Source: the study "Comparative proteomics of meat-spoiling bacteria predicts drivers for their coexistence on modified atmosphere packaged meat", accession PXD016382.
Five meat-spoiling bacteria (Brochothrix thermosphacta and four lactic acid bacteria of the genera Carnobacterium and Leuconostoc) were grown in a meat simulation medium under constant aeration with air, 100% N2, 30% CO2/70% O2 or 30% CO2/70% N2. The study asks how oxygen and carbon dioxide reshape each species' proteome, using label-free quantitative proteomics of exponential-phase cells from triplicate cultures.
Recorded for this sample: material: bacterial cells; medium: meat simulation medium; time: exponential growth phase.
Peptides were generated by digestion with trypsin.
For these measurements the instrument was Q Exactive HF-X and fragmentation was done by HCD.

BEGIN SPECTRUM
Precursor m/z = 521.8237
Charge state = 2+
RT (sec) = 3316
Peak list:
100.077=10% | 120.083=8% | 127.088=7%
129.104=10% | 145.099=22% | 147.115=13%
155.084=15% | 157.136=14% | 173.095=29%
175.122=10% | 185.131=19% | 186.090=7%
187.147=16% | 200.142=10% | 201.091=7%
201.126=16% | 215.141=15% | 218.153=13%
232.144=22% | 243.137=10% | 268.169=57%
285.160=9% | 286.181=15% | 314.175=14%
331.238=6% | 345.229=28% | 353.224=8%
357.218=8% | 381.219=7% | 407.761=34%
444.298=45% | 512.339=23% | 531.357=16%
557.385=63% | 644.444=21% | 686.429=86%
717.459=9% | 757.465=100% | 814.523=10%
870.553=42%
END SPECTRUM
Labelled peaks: 145.10 is a2 | 155.08 is b2-H2O | 157.14 is internal LA-CO | 173.10 is b2 | 175.12 is y1 | 185.13 is internal LA | 187.15 is internal TL-CO | 201.09 is internal AE | 215.14 is internal TL | 232.14 is y2 | 243.14 is internal EL | 268.17 is b3-H2O | 286.18 is b3 | 314.18 is internal LAE | 345.23 is y3 | 357.22 is b4 | 444.30 is y4 | 557.39 is y5 | 686.43 is y6 | 757.47 is y7 | 870.55 is y8
Sequence: ATLAELVIGR - 0.99
Modified residues: none
Calculated mass: 1041.6182 Da
Precursor error: +14.0 ppm
Share of listed intensity explained: 73%
Cleavages seen: 8 of 9
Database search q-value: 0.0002
Protein: Formamidopyrimidine-DNA glycosylase (mutM, A0A1D2JZZ8)
Location: 12-21
Precursor neutral mass: 1041.633 Da
Probable co-eluting peptide: QGVILSIIAK/2 at m/z 521.35, with 147.12 is y1 | 186.09 is b2 | 218.15 is y2 | 285.16 is b3 | 331.24 is y3 | 531.36 is y5 | 644.44 is y6